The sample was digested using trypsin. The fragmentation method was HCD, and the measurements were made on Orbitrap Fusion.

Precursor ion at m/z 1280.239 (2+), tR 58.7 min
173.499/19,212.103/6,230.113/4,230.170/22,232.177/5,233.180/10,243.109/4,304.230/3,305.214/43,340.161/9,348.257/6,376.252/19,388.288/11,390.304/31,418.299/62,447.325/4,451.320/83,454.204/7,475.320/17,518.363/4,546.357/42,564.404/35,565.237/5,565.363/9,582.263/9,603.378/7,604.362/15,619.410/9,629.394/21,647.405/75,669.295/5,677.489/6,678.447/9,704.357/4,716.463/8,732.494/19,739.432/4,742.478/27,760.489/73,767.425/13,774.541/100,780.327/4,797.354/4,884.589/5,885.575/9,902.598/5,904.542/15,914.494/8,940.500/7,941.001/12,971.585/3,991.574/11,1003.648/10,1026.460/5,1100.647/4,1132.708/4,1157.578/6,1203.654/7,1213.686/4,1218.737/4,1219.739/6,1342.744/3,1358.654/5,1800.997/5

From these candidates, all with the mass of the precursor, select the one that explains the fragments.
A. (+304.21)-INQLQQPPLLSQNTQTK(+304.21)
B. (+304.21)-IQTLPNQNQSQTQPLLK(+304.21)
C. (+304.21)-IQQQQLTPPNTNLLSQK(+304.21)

Candidate B.

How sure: secure, 99%
Interpreted peaks:
212.103: internal-PN
230.113: internal-QT
243.109: internal-NQ
305.214: tag ion
340.161: internal-PNQ
390.304: a1
418.299: b1
451.320: y1
454.204: internal-PNQN
518.363: a2
546.357: b2
564.404: y2
582.263: internal-PNQNQ
619.410: a3
629.394: b3-H2O
647.405: b3
669.295: internal-PNQNQS
677.489: y3
732.494: a4
742.478: b4-H2O
760.489: b4
774.541: y4
885.575: y5-NH3
902.598: y5
971.585: b6
1003.648: y6
1213.686: b8
1218.737: y8
Probable second peptide in the scan: (+304.21)-AVEYFQDNSPDSPELNK(+304.21) [z=2] - b2 475.320, y2 565.363, b3 604.362, y3 678.447, b4 767.425, y5 904.542, b5 914.494, y6 991.574, b7 1157.578, y8 1203.654, b9 1358.654